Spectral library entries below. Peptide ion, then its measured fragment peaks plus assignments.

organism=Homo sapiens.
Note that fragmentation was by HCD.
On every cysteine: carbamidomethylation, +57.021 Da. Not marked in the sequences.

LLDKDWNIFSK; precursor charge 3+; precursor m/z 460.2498
[120.081,100] imm F
[129.102,77] y1-18
[199.180,55] a2
[234.144,41] y2
[381.212,31] y3
[492.293,25]
[147.112,25] y1
[909.444,25] y7
[579.323,19]
[226.118,18]
[130.086,17] y1-17
[322.186,16]
[794.417,15] y6
[666.355,15]
[576.786,14] y9^2
[244.129,14] internal-DK
[519.274,14] y8^2
[175.119,14]
[110.071,12]
[494.297,12] y4
[253.092,11]
[216.134,11] y2-18
[209.091,10]
[130.065,10]
[159.091,10] imm W
[416.155,10] internal-DWN
[633.330,10] y10^2
[608.340,10] y5
[136.075,9]
[359.156,9] internal-DKD
[227.175,9] b2
[182.081,9]
[435.273,8]
[630.332,8]
[201.123,7] internal-LD-28
[199.107,7]
[366.177,6]
[451.191,6]
[564.275,6]
[305.159,6]
[510.761,6] y8-17^2
[165.054,6]
[885.445,6] b7
[302.111,5] internal-DW
[772.357,5]
[472.238,5] internal-LDKD
[529.239,5] internal-DWNI
[229.118,5] internal-LD
[143.117,5]
[350.145,5]
[133.086,5]
[348.163,5]
[171.112,5]
[235.118,4]
[342.179,4]
[301.126,4]
[568.277,4] y9-17^2
[341.143,4]
[463.230,4]
[183.113,4]
[198.123,4]
[274.116,4] internal-DW-28
[626.308,4]
[659.275,3]
[200.140,3] internal-NI-28
[272.123,3]
[227.101,3]
[233.164,3] internal-IF-28
[546.265,3]
[184.107,3]
[207.111,3]
[228.133,3] internal-NI
[158.094,3]
[414.216,3] internal-WNI
[147.076,3]
[676.306,3]
[755.344,3]
[169.134,3]
[891.448,3]
[261.160,3] internal-IF
[892.430,3]
[509.217,3]
[527.228,3]
[454.233,3]
[363.204,3] y3-18
[517.244,3]
[1037.556,3]
[129.066,2]
[545.241,2]
[315.671,2]
[1152.581,2]
[642.257,2]
[658.326,2]
[284.104,2]
[911.462,2]
[258.145,2]
[640.311,2]
[433.186,2]
[132.081,2]
[318.156,2]
Certainty: near certain, 99%

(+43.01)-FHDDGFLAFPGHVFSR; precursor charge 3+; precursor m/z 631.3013
[120.081,100] imm F
[799.418,43] y7
[566.364,36]
[400.212,23] y7^2
[110.071,22] imm H
[762.282,18] b6
[713.432,11]
[702.367,11] y6
[875.364,11] b7
[323.176,11] y5^2
[323.208,10]
[508.287,9] y4
[409.218,7] y3
[973.586,7]
[244.164,7]
[1017.520,6] y9
[921.498,6]
[469.311,6]
[226.155,6]
[292.139,5] internal-PGH
[391.209,5] y3-18
[946.429,5]
[734.287,5] a6
[283.686,5]
[298.139,5]
[615.215,5] b5
[129.102,5]
[169.097,5]
[351.686,5] y6^2
[826.515,5]
[328.139,4] b2
[175.119,4] y1
[411.221,4]
[1068.570,4]
[756.330,4]
[285.133,4]
[804.424,4]
[645.345,4] y5
[141.102,3]
[261.158,3] internal-FL
[227.102,3]
[245.127,3] y2-17
[233.164,3] internal-FL-28
[340.185,3]
[473.747,3] y8^2
[903.399,3]
[685.287,3]
[257.139,3]
[638.352,3]
[217.133,3]
[288.082,3] internal-DDG
[237.134,3] internal-HV
[822.440,3]
[572.210,3]
[184.108,2]
[558.197,2] b4
[782.399,2] y7-17
[1018.535,2]
[136.076,2]
[832.369,2]
[253.093,2] internal-HD
[745.265,2]
[719.280,2]
[159.092,2]
[400.162,2]
[524.308,2]
[209.140,2] internal-HV-28
[380.192,2]
[402.717,2]
[363.213,2]
[515.190,2]
[435.151,2] internal-DDGF
[903.524,2]
[274.682,2]
[264.144,2]
[567.942,2] y15^3
[548.357,2]
[357.220,2]
[155.081,2] internal-PG
[840.434,2]
[195.088,2] internal-GH
[268.107,2]
[691.287,2]
[443.167,2] b3
[733.378,2]
[191.116,1]
[904.386,1]
[243.134,1]
[262.152,1] y2
Certainty: near certain, 99%

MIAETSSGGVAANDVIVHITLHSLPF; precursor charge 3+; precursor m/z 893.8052
[217.139,100] a2
[263.141,96] y2
[245.134,48] b2
[316.172,26] b3
[172.117,20]
[201.089,17] internal-AE
[302.137,12] internal-AET
[445.216,8] b4
[110.073,7] imm H
[284.127,6] internal-AET-18
[376.227,6] y3
[417.221,5] a4
[338.186,5] internal-LHS
[600.327,5] y5
[314.176,5] internal-IAE
[173.094,4] internal-AE-28
[1064.597,4] y9
[185.130,4] internal-IA
[372.155,4] internal-AAND
[534.310,4]
[552.320,3]
[784.447,3]
[546.266,3] b5
[471.224,3]
[213.089,3] internal-ET-18
[225.101,3] internal-HS
[301.156,3] internal-SGGV
[1118.604,3] y22^2 iso1
[987.533,3]
[1068.080,3] y21^2 iso1
[802.467,3]
[273.160,3]
[884.498,3]
[981.046,3] y19^2 iso1
[528.253,3] b5-18
[371.158,3]
[927.517,2]
[1024.564,2] y20^2 iso1
[1078.574,2]
[901.536,2]
[443.228,2]
[792.937,2]
[320.174,2] internal-LHS-18
[231.100,2] internal-ET
[353.149,2]
[219.133,2]
[987.029,2]
[388.188,2]
[372.194,2]
[836.456,2]
[873.988,2] y16^2
[1163.669,2] y10
[258.111,2]
[978.028,2]
[883.525,2]
[928.007,2]
[397.212,2]
[332.130,2]
[352.199,2] internal-HIT
[171.078,2]
[840.975,2]
[360.192,2]
[814.458,2] y7
[415.222,2] internal-IAET
[1118.104,2] y22^2
[251.153,2] internal-HI
[1218.150,2] y24^2
[1067.582,2] y21^2
[289.117,2] internal-SSGG
[207.090,2] internal-HS-18
[980.548,2] y19^2
[1087.079,2]
[883.990,2]
[290.164,2]
[425.220,2]
[677.365,2]
[489.236,2]
[214.121,2] internal-GGV
[301.118,2] internal-AND
[329.150,2] internal-NDV
[1078.073,2]
[1024.065,2] y20^2
[1276.759,2] y11
[439.235,2] internal-TLHS
[415.167,2]
[433.179,2]
[298.160,2] b3-18
[615.280,2] b6-18
[936.513,2]
[451.271,2] internal-VHIT
[453.212,2]
[734.417,1]
[827.947,1]
[665.406,1]
[671.286,1]
[285.158,1] internal-GGVA
[441.216,1]
[783.935,1]
[459.226,1]
[840.479,1]
Certainty: near certain, 99%

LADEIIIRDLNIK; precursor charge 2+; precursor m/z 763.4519
[147.113,100] y1
[1266.704,81] b11
[984.619,72] y8
[129.102,69] y1-18
[429.197,69] b4
[130.086,61] y1-17
[157.133,60] a2
[300.155,55] b3
[185.128,49] b2
[1039.578,47] b9
[260.196,43] y2
[871.538,42] y7
[487.323,41] y4
[245.076,37] internal-DE
[542.281,35] b5
[1097.704,35] y9
[671.389,33] y11^2
[1341.766,31] y11
[1351.792,31] a12
[613.873,30] y10^2
[967.587,28] y8-17
[758.451,27] y6
[120.081,25]
[316.113,24] internal-ADE
[1379.790,23] b12
[246.126,23]
[514.285,22] a5
[358.161,21] internal-DEI
[401.202,19] a4
[706.910,19] y12^2
[1153.642,19]
[374.239,17] y3
[200.103,16]
[228.135,16] internal-LN
[136.075,15]
[1152.656,15] b10
[1082.593,15]
[725.429,15]
[602.349,14] y5
[854.512,13] y7-17
[655.360,12] b6
[549.355,11] y9^2
[612.346,11]
[357.213,11] y3-17
[1238.712,11] a11
[856.520,10]
[200.139,10] internal-LN-28
[1252.617,10]
[838.519,9]
[1226.751,9] y10
[243.133,9] internal-EI
[741.428,9] y6-17
[562.839,8]
[1412.824,8]
[497.262,8]
[1324.762,8]
[215.139,8] internal-EI-28
[740.436,8] y6-18
[924.556,8] b8
[1080.654,7]
[133.043,7]
[242.186,7] y2-18
[520.291,7] b9^2
[249.160,7]
[604.873,7] y10-18^2
[159.091,7]
[187.071,7] internal-AD
[1209.721,7] y10-17
[743.447,5]
[227.174,4] internal-II
[754.943,4] precursor-17^2
[411.189,4] b4-18
[217.082,4] internal-DE-28
[232.140,4]
[183.076,4]
[1397.805,4]
[524.273,4] b5-18
[175.119,4]
[471.242,4] internal-DEII
[595.313,4]
[966.615,4] y8-18
[1154.629,4]
[115.086,4]
[1124.670,4] a10
[754.446,4] precursor-18^2
[1395.800,4]
[129.066,3]
[133.061,3]
[226.119,3]
[229.117,3] internal-DL
[839.498,3]
[389.213,3]
[969.606,3]
[201.123,3] internal-DL-28
[627.375,3] a6
[499.259,3] internal-RDLN
[1396.779,3]
[173.128,3]
[1210.708,3]
[110.071,3]
Certainty: near certain, 99%